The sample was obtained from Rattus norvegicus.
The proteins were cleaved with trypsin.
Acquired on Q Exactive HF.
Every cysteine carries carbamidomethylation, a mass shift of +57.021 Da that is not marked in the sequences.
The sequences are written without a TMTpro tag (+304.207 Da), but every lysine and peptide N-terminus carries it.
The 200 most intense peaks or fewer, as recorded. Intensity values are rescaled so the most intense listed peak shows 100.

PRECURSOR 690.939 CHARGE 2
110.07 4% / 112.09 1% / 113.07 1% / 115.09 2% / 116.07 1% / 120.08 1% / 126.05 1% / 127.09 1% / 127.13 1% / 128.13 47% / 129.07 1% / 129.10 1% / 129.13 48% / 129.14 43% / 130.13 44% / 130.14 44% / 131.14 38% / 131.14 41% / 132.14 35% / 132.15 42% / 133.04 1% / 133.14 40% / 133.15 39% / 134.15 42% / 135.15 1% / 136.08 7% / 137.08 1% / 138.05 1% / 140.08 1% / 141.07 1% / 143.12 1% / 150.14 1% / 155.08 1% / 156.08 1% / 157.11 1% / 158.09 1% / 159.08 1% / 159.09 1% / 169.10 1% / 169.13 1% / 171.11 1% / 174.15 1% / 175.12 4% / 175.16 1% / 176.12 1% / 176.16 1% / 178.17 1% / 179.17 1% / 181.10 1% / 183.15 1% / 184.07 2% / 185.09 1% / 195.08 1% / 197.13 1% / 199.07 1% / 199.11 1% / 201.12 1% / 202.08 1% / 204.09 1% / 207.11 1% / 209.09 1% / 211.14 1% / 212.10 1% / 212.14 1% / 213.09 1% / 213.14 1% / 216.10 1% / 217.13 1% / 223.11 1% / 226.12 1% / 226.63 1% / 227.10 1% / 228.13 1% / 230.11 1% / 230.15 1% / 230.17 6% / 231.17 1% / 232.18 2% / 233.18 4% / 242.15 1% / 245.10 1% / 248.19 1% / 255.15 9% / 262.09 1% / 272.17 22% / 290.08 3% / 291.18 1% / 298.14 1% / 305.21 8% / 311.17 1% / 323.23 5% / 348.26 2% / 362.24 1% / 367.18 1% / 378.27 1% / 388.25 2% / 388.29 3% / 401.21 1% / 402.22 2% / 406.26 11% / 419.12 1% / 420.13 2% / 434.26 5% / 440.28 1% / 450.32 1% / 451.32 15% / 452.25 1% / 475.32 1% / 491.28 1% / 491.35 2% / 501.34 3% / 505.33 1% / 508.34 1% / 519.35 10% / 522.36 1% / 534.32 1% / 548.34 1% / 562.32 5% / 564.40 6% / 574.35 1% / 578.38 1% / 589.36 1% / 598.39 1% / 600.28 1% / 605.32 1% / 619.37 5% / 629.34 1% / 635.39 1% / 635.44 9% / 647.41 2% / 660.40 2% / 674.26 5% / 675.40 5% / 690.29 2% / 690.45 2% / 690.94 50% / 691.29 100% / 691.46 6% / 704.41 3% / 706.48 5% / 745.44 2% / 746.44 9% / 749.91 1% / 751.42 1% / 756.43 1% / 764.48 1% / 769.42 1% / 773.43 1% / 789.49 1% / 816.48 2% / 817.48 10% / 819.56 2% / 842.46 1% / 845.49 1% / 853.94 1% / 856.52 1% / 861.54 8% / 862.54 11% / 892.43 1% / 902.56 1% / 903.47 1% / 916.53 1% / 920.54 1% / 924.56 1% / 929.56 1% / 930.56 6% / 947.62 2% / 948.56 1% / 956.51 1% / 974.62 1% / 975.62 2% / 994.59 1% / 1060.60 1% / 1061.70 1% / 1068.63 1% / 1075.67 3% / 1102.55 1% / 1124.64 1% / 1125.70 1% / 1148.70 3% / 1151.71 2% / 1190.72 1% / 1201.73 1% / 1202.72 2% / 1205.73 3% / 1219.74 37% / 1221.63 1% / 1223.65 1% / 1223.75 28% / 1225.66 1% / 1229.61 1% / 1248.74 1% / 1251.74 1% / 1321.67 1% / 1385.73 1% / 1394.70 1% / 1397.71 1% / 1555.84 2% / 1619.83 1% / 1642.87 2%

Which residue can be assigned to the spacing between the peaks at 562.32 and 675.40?
The difference is 113.08, which corresponds to leucine or isoleucine (L/I), residue mass 113.08.

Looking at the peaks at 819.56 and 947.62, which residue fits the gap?
A gap of 128.06 fits glutamine (Q), residue mass 128.06.

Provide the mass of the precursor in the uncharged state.
The value is 1379.863 Da, the product of (m/z − 1.00728) and 2.

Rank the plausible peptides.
{"EQLAALK": 0.99}

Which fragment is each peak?
451.32 y1; 564.40 y2; 635.44 y3; 706.48 y4; 819.56 y5; 947.62 y6; 434.26 b1; 562.32 b2; 675.40 b3; 746.44 b4; 817.48 b5; 930.56 b6; 406.26 a1; 534.32 a2; 647.41 a3; 902.56 a6; 690.94 precursor^2; 305.21 tag ion; 127.13 reporter; 128.13 reporter; 129.13 reporter; 129.14 reporter; 130.13 reporter; 130.14 reporter; 131.14 reporter; 131.14 reporter; 132.14 reporter; 132.15 reporter; 133.14 reporter; 133.15 reporter; 134.15 reporter; 135.15 reporter

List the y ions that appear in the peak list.
y1, y2, y3, y4, y5 and y6.

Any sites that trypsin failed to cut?
Missed cleavages: none.

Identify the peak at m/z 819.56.
m/z 819.56 represents y5, namely the last 5 residues (LAALK), charge 1+.